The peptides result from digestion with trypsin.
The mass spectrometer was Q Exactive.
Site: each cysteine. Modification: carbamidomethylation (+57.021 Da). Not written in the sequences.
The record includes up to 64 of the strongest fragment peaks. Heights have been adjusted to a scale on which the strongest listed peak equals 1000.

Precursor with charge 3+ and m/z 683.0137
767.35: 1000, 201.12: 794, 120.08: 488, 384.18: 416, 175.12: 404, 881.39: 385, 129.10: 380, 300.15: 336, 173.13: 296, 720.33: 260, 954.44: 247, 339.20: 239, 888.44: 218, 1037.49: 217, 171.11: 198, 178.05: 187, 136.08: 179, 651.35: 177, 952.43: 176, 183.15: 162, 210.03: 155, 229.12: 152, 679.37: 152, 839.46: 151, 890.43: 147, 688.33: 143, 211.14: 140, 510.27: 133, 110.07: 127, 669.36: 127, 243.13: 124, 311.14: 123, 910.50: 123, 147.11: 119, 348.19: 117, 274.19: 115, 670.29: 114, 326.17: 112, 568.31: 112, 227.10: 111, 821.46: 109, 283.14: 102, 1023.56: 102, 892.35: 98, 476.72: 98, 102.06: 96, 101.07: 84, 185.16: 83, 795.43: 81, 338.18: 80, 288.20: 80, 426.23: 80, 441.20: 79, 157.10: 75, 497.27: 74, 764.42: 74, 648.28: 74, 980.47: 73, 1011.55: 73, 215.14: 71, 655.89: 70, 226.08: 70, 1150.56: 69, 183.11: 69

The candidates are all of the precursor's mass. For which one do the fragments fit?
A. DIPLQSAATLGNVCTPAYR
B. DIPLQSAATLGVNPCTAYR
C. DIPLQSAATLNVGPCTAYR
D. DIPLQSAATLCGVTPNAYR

Best fit: B
Matched ions (b and y): 9 for A, 13 for B, 10 for C and 6 for D.

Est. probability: 99%
Explained peaks: 101.07 (immonium Q); 136.08 (immonium Y); 175.12 (y1); 201.12 (a2); 229.12 (b2); 326.17 (b3); 338.18 (y2); 339.20 (int PLQ); 384.18 (y6²⁺); 426.23 (int PLQS); 441.20 (y7²⁺); 497.27 (int PLQSA); 510.27 (y4); 568.31 (int PLQSAA); 670.29 (y5); 688.33 (y13-H2O²⁺); 767.35 (y6); 881.39 (y7); 980.47 (y8); 1037.49 (y9); 1150.56 (y10)